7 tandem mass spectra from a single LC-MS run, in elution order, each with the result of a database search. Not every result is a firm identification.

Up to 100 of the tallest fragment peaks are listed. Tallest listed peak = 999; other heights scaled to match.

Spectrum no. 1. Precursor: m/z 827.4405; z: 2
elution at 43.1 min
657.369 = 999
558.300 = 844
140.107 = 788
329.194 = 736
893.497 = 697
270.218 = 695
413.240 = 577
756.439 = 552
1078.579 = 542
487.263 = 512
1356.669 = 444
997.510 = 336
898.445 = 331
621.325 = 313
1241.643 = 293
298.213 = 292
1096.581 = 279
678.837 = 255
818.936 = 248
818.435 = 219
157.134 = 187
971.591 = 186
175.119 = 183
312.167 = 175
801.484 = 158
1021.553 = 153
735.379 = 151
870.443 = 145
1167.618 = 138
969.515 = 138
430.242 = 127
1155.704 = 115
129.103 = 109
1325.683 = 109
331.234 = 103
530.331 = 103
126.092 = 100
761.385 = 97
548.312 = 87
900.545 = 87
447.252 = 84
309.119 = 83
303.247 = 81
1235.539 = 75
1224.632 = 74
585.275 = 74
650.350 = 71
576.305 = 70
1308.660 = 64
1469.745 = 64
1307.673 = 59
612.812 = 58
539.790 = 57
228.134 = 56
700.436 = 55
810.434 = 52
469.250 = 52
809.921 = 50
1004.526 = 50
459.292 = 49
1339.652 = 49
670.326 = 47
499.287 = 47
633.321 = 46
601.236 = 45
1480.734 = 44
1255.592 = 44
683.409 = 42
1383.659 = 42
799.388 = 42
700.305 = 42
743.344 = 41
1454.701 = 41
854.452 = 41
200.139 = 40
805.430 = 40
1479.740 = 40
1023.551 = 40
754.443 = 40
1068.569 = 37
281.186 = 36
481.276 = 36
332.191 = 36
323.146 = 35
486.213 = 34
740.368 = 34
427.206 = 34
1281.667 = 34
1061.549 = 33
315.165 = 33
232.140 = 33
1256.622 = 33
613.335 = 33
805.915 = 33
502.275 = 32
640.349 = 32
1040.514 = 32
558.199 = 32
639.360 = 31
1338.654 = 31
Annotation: a1 157.134, y1 175.119, VAG internal 228.134, y2 232.140, a2 270.218, b2-NH3 281.186, b2 298.213, y3-NH3 312.167, GQH internal 323.146, y3 329.194, b3 413.240, y4 430.242, y9 2+ 447.252, y5-H2O 469.250, YGQH internal 486.213, y5 487.263, y10-H2O 2+ 502.275, y11 2+ 539.790, a4 548.312, y6 558.300, b4 576.305, y12 2+ 621.325, b5 633.321, y7-H2O 639.360, y7-NH3 640.349, y7 657.369, y13-NH3 2+ 670.326, y13 2+ 678.837, y14 2+ 735.379, y8 756.439, b6 761.385, precursor-H2O 2+ 818.435, precursor-NH3 2+ 818.936, a7 870.443, y9 893.497, b7 898.445, a8 969.515, b8 997.510, y10-NH3 1004.526, y10 1021.553, y11-NH3 1061.549, y11 1078.579, b9 1096.581, b10 1167.618, b11 1224.632, y12 1241.643, b12-H2O 1307.673, b12-NH3 1308.660, b12 1325.683, y13-H2O 1338.654, y13-NH3 1339.652, y13 1356.669, y14 1469.745
Match: K[Propionyl]LDYGQHVVAGTPGR 50% / [Propionyl]-KLDYGQHVVAGTPGR 40%
The fragments leave the site open.
From protein: Eukaryotic initiation factor 4A-III (EIF4A3, P38919)

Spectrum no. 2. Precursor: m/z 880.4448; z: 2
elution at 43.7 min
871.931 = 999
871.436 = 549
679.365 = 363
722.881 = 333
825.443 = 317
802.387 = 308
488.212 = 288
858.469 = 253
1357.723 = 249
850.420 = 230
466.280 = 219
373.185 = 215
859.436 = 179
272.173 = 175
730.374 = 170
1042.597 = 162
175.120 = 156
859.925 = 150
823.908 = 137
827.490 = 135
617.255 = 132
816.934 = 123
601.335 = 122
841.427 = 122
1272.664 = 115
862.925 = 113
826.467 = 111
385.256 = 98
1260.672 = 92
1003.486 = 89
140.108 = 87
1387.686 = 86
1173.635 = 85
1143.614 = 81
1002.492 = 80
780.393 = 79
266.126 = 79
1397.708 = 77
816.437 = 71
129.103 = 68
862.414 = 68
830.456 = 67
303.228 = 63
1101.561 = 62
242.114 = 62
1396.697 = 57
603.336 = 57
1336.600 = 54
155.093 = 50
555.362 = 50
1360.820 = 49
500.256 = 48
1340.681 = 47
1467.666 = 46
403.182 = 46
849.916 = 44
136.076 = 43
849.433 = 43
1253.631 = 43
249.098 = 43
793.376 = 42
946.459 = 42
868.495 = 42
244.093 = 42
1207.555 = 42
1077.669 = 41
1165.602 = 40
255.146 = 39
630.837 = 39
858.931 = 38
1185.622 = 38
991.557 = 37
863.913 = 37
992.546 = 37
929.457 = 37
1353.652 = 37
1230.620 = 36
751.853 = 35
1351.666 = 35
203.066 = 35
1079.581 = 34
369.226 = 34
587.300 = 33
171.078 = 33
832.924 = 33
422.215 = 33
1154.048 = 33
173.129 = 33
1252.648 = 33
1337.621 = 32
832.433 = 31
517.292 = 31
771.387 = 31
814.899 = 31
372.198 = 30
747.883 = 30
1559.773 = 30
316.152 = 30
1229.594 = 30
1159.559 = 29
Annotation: a2 173.129, y1 175.120, SD internal 203.066, y2-NH3 255.146, y2 272.173, b3 316.152, y3 385.256, b4 403.182, PSMK[Propionyl] internal 500.256, y5 601.335, y10 2+ 630.837, y11 2+ 679.365, y12 2+ 722.881, y6 730.374, y13-H2O 2+ 771.387, y13 2+ 780.393, y14-H2O 2+ 814.899, y14 2+ 823.908, y7 858.469, precursor-H2O 2+ 871.436, precursor-NH3 2+ 871.931, y8 1042.597, b10 1159.559, y9 1173.635, b11-NH3 1229.594, y10 1260.672, y11-NH3 1340.681, y11 1357.723, y13 1559.773
Match: LSDSPSMK[Propionyl]KESELPR 90%
Elemental formula: C74H126N20O27S; From protein: Polymerase delta-interacting protein 3 (POLDIP3, Q9BY77)

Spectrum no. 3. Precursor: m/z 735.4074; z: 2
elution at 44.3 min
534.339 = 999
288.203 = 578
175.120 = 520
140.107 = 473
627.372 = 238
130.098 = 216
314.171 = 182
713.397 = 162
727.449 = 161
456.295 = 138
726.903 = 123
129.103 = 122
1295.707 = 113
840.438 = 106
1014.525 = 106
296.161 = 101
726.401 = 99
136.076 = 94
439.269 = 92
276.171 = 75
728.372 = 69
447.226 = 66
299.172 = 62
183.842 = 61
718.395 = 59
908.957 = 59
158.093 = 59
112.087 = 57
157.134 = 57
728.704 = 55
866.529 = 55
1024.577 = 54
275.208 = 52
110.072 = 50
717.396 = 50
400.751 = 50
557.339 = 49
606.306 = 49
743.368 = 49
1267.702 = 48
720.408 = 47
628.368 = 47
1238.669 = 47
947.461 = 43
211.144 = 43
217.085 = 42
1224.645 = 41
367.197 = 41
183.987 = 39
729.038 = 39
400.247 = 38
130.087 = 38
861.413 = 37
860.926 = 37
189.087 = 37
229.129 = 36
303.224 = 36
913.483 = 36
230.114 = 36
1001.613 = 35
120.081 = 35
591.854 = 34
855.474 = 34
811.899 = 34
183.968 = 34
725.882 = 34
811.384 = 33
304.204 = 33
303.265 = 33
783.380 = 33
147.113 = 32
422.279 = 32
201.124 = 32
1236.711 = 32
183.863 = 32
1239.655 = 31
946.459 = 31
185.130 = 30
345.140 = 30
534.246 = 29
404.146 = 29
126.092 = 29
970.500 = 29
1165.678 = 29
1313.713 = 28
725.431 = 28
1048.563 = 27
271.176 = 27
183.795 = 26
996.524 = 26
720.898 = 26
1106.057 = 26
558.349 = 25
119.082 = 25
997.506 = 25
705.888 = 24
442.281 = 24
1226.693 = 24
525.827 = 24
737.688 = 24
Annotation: imm R-NH3 112.087, LA-CO internal 157.134, y1-NH3 158.093, y1 175.120, LA internal 185.130, a2 189.087, PL internal 211.144, b2 217.085, y2-NH3 229.129, y4-NH3 439.269, y8 2+ 442.281, y4 456.295, y9-NH3 2+ 525.827, y9 2+ 534.339, y5 557.339, y10 2+ 591.854, y11 2+ 627.372, precursor-H2O 2+ 726.401, precursor-NH3 2+ 726.903, y7 727.449, b6 743.368, y8-NH3 866.529, b8 913.483, b9-H2O 996.524, b9-NH3 997.506, b9 1014.525, y10-NH3 1165.678, b11 1224.645, y11-NH3 1236.711, a12 1267.702, b12 1295.707
Match: SEADK[Propionyl]RGLTPLAR 90%
Elemental formula: C62H108N20O21; From protein: Acetyl-CoA acetyltransferase, cytosolic (ACAT2, Q9BWD1)

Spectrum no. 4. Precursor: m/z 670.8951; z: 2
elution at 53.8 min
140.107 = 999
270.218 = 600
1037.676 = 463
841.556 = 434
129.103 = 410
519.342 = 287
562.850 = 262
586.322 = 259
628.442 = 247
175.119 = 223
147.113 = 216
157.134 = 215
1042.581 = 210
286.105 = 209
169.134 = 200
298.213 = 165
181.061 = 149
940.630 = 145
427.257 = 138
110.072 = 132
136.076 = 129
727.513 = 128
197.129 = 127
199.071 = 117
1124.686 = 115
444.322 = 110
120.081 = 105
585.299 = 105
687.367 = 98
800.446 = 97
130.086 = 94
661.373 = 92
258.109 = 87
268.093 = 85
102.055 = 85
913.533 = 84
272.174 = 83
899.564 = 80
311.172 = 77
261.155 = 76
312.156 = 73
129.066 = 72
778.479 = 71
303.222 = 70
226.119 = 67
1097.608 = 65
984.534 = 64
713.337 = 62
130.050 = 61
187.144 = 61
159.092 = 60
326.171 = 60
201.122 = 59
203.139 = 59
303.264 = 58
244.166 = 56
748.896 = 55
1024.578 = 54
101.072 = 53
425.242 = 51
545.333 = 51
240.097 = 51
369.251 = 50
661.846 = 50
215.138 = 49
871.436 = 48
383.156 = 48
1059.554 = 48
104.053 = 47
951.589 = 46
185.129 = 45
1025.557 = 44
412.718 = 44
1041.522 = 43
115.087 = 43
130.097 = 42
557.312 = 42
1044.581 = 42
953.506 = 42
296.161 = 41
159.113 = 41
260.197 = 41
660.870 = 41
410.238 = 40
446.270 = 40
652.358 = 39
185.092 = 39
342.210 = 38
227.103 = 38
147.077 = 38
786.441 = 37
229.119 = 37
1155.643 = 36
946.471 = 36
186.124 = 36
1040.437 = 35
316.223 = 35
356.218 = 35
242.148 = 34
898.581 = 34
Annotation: imm E 102.055, y1-H2O 129.103, y1-NH3 130.086, y1 147.113, a1 157.134, y2 261.155, a2 270.218, b2 298.213, PEV internal 326.171, IEI internal 356.218, b3 427.257, y5 586.322, y6 687.367, y7 800.446, y8 913.533, y9-H2O 1024.578, y9-NH3 1025.557, y9 1042.581, y10 1155.643
Match: K[Propionyl]IEILTPEVNK as its M+1 isotope 75% / none of these 25%

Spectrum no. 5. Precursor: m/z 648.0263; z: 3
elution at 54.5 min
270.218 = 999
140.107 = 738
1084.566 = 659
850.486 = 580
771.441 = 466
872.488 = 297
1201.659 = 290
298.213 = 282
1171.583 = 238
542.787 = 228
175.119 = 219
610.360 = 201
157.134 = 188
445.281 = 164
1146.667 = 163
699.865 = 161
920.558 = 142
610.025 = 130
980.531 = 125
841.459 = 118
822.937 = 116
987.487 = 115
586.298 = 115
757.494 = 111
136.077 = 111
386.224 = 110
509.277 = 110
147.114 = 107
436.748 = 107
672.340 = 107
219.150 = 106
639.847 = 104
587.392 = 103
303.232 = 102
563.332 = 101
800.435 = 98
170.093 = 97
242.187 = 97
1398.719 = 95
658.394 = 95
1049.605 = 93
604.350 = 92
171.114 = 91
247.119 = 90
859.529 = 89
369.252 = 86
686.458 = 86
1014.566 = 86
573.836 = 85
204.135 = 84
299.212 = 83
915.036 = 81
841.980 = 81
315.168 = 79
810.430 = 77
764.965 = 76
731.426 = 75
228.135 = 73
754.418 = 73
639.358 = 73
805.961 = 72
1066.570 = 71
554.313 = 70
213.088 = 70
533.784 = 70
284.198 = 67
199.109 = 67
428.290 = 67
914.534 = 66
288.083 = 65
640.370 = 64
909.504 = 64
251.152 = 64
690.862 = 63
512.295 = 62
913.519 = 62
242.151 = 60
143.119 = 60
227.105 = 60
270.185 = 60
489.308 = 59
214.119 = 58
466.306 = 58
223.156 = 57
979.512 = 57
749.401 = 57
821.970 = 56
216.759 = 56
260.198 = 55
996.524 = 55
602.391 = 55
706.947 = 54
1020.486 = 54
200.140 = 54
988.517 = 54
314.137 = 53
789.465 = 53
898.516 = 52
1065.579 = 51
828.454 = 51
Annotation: a1 157.134, y1 175.119, y3-NH3 2+ 200.140, VGG internal 214.119, GGL internal 228.135, a2 270.218, b2 298.213, PDT internal 314.137, GGLS internal 315.168, y6 2+ 386.224, y7 2+ 436.748, b3 445.281, y9-H2O 2+ 533.784, y9 2+ 542.787, y10 2+ 586.298, b6 658.394, b13-NH3 2+ 690.862, y13 2+ 699.865, y14 2+ 749.401, y6-NH3 754.418, y6 771.441, y15 2+ 822.937, y7 872.488, y9-H2O 1066.570, y9 1084.566, y10 1171.583, y13 1398.719
Match: K[Propionyl]IFVGGLSPDTPEEKIR 90%
Elemental formula: C88H144N22O27; From protein: Heterogeneous nuclear ribonucleoprotein D0 (HNRNPD, Q14103)

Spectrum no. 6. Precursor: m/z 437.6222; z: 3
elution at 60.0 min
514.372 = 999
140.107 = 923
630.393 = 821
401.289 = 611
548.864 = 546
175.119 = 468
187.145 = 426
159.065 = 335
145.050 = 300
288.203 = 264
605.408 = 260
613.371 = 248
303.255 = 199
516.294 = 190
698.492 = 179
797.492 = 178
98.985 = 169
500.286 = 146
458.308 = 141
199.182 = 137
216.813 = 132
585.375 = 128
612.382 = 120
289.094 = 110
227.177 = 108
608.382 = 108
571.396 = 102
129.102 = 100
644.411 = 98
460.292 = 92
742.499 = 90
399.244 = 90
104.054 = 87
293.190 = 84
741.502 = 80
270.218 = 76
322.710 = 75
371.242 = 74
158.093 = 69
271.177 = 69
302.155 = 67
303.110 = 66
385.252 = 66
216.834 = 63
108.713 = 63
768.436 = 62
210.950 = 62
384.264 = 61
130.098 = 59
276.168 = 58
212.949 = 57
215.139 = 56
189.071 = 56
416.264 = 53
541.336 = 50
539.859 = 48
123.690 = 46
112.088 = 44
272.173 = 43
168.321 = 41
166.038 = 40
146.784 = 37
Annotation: imm R-NH3 112.088, y1-NH3 158.093, y1 175.119, a2 187.145, IL-CO internal 199.182, b2 215.139, IL internal 227.177, y2-NH3 271.177, y2 288.203, b3 371.242, y3-NH3 384.264, b6 2+ 399.244, y3 401.289, b4 500.286, y4 514.372, y8-H2O 2+ 539.859, y8 2+ 548.864, a5 585.375, y9 2+ 605.408, b5 613.371, y5 698.492, b6 797.492
Match: TLREIK[Propionyl]ILLR 90%
Elemental formula: C60H111N17O15; From protein: Mitogen-activated protein kinase 1 (MAPK1, P28482)

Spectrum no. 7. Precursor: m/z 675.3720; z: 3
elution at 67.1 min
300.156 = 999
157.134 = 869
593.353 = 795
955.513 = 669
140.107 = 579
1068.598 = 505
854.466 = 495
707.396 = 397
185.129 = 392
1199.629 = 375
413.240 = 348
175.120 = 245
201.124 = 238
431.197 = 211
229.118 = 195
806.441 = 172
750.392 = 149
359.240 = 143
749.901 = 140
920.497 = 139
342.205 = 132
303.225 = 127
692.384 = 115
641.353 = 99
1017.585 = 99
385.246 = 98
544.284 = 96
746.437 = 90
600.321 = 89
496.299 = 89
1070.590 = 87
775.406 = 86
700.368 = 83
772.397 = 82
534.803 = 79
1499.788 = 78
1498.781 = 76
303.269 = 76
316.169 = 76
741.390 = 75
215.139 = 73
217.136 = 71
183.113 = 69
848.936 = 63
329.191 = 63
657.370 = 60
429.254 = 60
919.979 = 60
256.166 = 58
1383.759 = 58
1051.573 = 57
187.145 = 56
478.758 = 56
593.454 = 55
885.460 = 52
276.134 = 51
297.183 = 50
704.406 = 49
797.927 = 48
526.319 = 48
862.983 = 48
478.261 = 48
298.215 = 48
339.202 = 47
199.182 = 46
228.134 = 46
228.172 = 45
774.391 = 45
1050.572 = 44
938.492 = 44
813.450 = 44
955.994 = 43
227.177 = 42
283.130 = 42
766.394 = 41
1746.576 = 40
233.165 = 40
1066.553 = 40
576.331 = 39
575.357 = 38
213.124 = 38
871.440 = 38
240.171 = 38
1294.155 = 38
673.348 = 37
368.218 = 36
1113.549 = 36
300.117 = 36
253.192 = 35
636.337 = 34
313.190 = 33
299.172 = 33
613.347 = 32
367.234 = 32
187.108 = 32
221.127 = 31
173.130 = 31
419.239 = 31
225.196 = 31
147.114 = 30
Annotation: a2 157.134, y1 175.120, b2 185.129, LT-CO internal 187.145, LL-CO internal 199.182, LD-CO internal 201.124, LT internal 215.139, LL internal 227.177, LD internal 229.118, y4 2+ 297.183, b3 300.156, K[Propionyl]M internal 316.169, LDL internal 342.205, y2 359.240, a4 385.246, b4 413.240, PHK[Propionyl] internal 419.239, K[Propionyl]ML internal 429.254, DK[Propionyl]M internal 431.197, y7 2+ 478.261, b8 2+ 478.758, y3 496.299, b5 526.319, y8 2+ 534.803, LDK[Propionyl]M internal 544.284, y4-NH3 576.331, y4 593.353, y9 2+ 600.321, b6 641.353, y10 2+ 692.384, y5 707.396, y11-NH3 2+ 741.390, y11 2+ 749.901, y12-NH3 2+ 797.927, y12 2+ 806.441, y6 854.466, y13 2+ 862.983, y14 2+ 920.497, b8-H2O 938.492, y7 955.513, y8-H2O 1050.572, b9-H2O 1051.573, y8 1068.598, y9 1199.629, y10 1383.759, y11 1498.781, y11 M+1 1499.788
Match: ALDLLDK[Propionyl]MLTFNPHK[Propionyl]R 90%
Elemental formula: C92H150N24O25S; From protein: Mitogen-activated protein kinase 1 (MAPK1, P28482)

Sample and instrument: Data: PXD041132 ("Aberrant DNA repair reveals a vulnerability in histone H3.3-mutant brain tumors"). The sample derives from Homo sapiens. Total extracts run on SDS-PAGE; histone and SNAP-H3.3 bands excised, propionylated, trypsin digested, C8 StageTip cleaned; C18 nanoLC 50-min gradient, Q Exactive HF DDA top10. Recorded for this sample: strain: U2OS; material: cells (histone gel bands from total extract). The proteins had been digested by trypsin. The instrument in this experiment was Q Exactive HF; ions were fragmented by HCD.